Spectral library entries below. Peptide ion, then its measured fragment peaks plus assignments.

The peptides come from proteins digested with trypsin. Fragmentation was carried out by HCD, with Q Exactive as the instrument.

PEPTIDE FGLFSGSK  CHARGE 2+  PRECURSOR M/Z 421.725
70.066 -- 4.1, 72.081 -- 48.7,
74.061 -- 3.1, 84.081 -- 8.7 <K-NH3 immonium>,
86.097 -- 57.8 <L/I immonium>, 87.056 -- 3.0,
91.971 -- 2.7, 110.071 -- 4.3,
120.081 -- 100.0 <F immonium>, 123.117 -- 5.4,
129.102 -- 10.5 <y1-H2O>, 130.086 -- 4.9 <y1-NH3>,
136.075 -- 3.9, 143.094 -- 3.3,
143.118 -- 18.0 <GL-CO internal>, 147.113 -- 8.0 <y1>,
159.113 -- 18.1, 171.113 -- 11.9 <GL internal>,
173.128 -- 11.4, 175.119 -- 5.5,
177.102 -- 7.1 <a2>, 184.133 -- 2.7,
185.165 -- 12.2, 187.107 -- 3.5,
201.123 -- 5.8, 202.107 -- 6.6,
205.097 -- 9.5 <b2>, 234.144 -- 4.0 <y2>,
254.149 -- 3.5, 255.144 -- 5.0,
272.173 -- 3.2, 291.166 -- 4.9 <y3>,
363.218 -- 4.1, 378.198 -- 8.6 <y4>,
472.287 -- 16.6, 525.266 -- 8.0 <y5>,
571.356 -- 2.9, 630.391 -- 4.5,
672.404 -- 4.8, 695.371 -- 6.2 <y7>
ID confidence: confident

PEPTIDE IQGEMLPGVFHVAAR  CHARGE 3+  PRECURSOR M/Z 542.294
120.081 -- 54.3 <F immonium>, 129.102 -- 18.0,
130.086 -- 6.8, 131.118 -- 26.9,
136.076 -- 20.5, 147.113 -- 10.8,
155.081 -- 14.9 <PG internal>, 175.119 -- 18.9 <y1>,
186.124 -- 9.5, 187.071 -- 26.0 <GE internal>,
191.118 -- 7.3, 201.123 -- 7.0,
207.113 -- 9.3, 208.097 -- 8.8,
217.137 -- 8.4, 225.123 -- 12.4 <b2-NH3>,
226.155 -- 7.3, 233.165 -- 6.8,
242.150 -- 24.3 <b2>, 254.150 -- 16.2 <PGV internal>,
273.090 -- 9.2, 277.164 -- 6.8 <y5²⁺>,
294.182 -- 6.8, 298.103 -- 15.0,
317.193 -- 12.5 <y3>, 318.111 -- 33.1 <GEM internal>,
322.187 -- 17.4, 353.145 -- 13.6,
416.261 -- 16.5 <y4>, 428.743 -- 7.9 <y8²⁺>,
429.143 -- 8.8, 477.269 -- 77.2 <y9²⁺>,
498.928 -- 7.7, 520.278 -- 10.5,
553.320 -- 20.8 <y5>, 566.257 -- 11.6,
679.342 -- 7.1, 700.388 -- 24.5 <y6>,
856.478 -- 16.9 <y8>, 953.531 -- 100.0 <y9>
ID confidence: confident

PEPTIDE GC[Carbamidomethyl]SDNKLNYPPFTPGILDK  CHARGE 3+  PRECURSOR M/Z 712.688
147.113 -- 46.4 <y1>, 155.081 -- 22.2 <PG internal>,
159.091 -- 14.4, 175.119 -- 15.2,
190.064 -- 13.6 <a2>, 201.033 -- 27.8,
201.123 -- 10.7, 209.092 -- 10.5,
214.082 -- 11.4, 217.133 -- 23.9 <PF-CO internal>,
218.059 -- 29.4 <b2>, 226.118 -- 25.8,
228.134 -- 17.2 <LN internal>, 233.128 -- 11.3,
233.165 -- 13.2, 245.128 -- 26.0 <PF internal>,
249.159 -- 24.9, 250.118 -- 10.3,
261.155 -- 16.3, 262.139 -- 40.7 <y2>,
268.165 -- 30.8 <PGI internal>, 342.181 -- 10.3 <PPF internal>,
346.176 -- 21.4 <PFT internal>, 375.223 -- 24.6 <y3>,
381.249 -- 13.0 <PGIL internal>, 425.217 -- 9.6,
443.228 -- 17.4 <PPFT internal>, 494.279 -- 12.3 <y9²⁺>,
496.277 -- 25.4 <PGILD internal>, 542.805 -- 50.5 <y10²⁺>,
642.381 -- 100.0 <y6>, 710.386 -- 11.0,
743.428 -- 26.1 <y7>, 757.327 -- 9.6 <b7-H2O>,
889.382 -- 24.4 <b8>, 890.495 -- 15.5 <y8>,
938.495 -- 11.9, 987.549 -- 64.0 <y9>,
1052.445 -- 21.4 <b9>, 1084.603 -- 31.3 <y10>
ID confidence: confident

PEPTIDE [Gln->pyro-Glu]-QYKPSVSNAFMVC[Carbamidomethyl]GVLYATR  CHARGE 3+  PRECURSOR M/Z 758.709
158.092 -- 12.8 <y1-NH3>, 159.091 -- 21.7,
173.128 -- 13.2, 175.119 -- 54.8 <y1>,
185.092 -- 11.3 <PS internal>, 185.128 -- 9.4,
185.165 -- 9.6, 197.129 -- 16.0,
199.180 -- 10.4, 201.123 -- 14.6,
203.121 -- 12.9, 215.139 -- 13.8,
218.059 -- 19.6 <C[Carbamidomethyl]G internal>, 219.113 -- 11.8 <AF internal>,
226.118 -- 14.1, 233.165 -- 9.6,
249.160 -- 11.5 <LY-CO internal>, 259.140 -- 12.5 <y2-NH3>,
276.167 -- 23.6 <y2>, 277.155 -- 9.7 <LY internal>,
289.133 -- 13.8, 317.128 -- 43.6 <VC[Carbamidomethyl]G internal>,
347.204 -- 36.9 <y3>, 403.197 -- 9.8 <b3>,
479.735 -- 33.4 <b9²⁺>, 485.235 -- 11.5 <PSVSN internal>,
510.266 -- 68.1 <y4>, 587.283 -- 10.3 <b5>,
623.352 -- 67.1 <y5>, 686.350 -- 12.0 <b6>,
722.421 -- 18.8 <y6>, 779.441 -- 100.0 <y7>,
887.423 -- 19.6 <b8>, 939.471 -- 95.0 <y8>,
958.463 -- 32.8 <b9>, 1038.540 -- 42.7 <y9>,
1105.534 -- 20.6 <b10>, 1169.582 -- 17.1 <y10>,
1170.580 -- 17.9 <y10 13C>, 1236.568 -- 15.7 <b11>
ID confidence: confident